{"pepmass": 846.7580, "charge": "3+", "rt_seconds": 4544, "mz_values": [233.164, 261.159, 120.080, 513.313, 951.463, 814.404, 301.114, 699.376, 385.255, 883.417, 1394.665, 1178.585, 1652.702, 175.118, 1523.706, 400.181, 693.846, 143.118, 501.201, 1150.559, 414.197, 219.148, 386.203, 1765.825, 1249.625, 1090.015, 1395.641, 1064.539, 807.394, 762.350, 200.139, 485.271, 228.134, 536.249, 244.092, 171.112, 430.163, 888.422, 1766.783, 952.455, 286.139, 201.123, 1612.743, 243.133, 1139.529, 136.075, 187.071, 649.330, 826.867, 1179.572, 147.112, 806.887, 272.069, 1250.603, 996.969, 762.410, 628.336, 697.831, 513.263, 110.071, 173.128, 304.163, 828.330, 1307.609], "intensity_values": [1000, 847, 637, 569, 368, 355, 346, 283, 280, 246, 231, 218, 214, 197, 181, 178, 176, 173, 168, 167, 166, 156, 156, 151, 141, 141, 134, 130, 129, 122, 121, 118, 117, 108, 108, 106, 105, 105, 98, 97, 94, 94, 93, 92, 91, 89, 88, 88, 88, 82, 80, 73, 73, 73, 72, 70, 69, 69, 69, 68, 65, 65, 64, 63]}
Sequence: IFVGENILEESENLHN[+0.9840]ADQPLR (prob. 99%)
Modified residues: deamidation on N16
Calculated mass: 2537.2398 Da
Error: +4.9 ppm
Matched intensity: 70%
Measured neutral mass: 2537.252 Da
Order not fixed by the main ion series: I1-F2, G4-E5, N6-I7, P20-L21
Annotation: 110.071: H immonium; 120.080: F immonium; 175.118: y1+; 187.071: internal GE; 200.139: internal NI-CO; 228.134: internal NI; 233.164: a2+; 243.133: internal LE; 244.092: internal EN; 261.159: b2+; 286.139: internal VGE; 301.114: internal GEN; 304.163: internal FVG; 385.255: y3+; 400.181: internal VGEN; 414.197: internal GENI; 513.313: y4+; 628.336: y5+; 697.831: y12++; 699.376: y6+; 762.350: y13++; 814.404: y7+; 826.867: y14++; 883.417: y15++; 951.463: y8+; 996.969: y17++; 1064.539: y9+; 1090.015: y19++; 1139.529: y20++; 1178.585: y10+; 1307.609: y11+; 1394.665: y12+; 1523.706: y13+; 1765.825: y15+
Further peaks fit a co-eluting peptide: AVQC[+57.0215]TSDYPEHVC[+57.0215]EVLLTMER/3 at m/z 846.39, with 171.112: b2+; 536.249: y4+; 649.330: y5+; 762.410: y6+; 1150.559: y9+; 1249.625: y10+

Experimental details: Derived from Homo sapiens. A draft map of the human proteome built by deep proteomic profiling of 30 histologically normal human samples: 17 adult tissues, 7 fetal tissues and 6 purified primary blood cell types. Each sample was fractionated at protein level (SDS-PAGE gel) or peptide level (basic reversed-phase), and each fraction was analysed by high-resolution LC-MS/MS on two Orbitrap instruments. The fragmentation method was HCD.